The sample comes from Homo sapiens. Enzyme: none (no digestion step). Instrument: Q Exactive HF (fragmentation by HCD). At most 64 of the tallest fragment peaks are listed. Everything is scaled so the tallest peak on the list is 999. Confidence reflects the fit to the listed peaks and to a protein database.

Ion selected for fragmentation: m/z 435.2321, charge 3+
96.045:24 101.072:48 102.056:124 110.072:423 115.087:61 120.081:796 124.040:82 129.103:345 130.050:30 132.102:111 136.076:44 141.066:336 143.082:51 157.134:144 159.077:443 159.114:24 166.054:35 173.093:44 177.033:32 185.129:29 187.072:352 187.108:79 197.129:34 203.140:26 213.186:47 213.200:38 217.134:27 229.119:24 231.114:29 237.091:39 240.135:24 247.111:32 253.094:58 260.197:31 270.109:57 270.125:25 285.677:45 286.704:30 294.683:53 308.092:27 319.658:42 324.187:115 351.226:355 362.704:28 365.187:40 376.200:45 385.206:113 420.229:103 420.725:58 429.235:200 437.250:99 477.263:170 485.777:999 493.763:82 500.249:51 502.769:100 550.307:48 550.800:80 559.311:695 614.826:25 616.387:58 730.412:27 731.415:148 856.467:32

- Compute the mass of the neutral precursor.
  1302.674 Da, where the mass equals 3 times (m/z − 1.00728).

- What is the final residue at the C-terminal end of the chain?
  Leucine or isoleucine, i.e. L/I.

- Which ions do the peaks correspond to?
  132.102 [y1], 260.197 [y2], 286.704 [y4²⁺], 351.226 [y5²⁺], 437.250 [y7²⁺], 485.777 [y8²⁺], 324.187 [y8³⁺], 559.311 [y9²⁺], 187.072 [b2], 856.467 [y7-NH3], 477.263 [y8-NH3²⁺], 550.307 [y9-H2O²⁺], 550.800 [y9-NH3²⁺], 614.826 [y10-H2O²⁺], 159.077 [a2], 270.109 [internal-PGD], 102.056 [immonium E], 120.081 [immonium F]

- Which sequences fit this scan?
  GEFPGDERRKL, probability 99%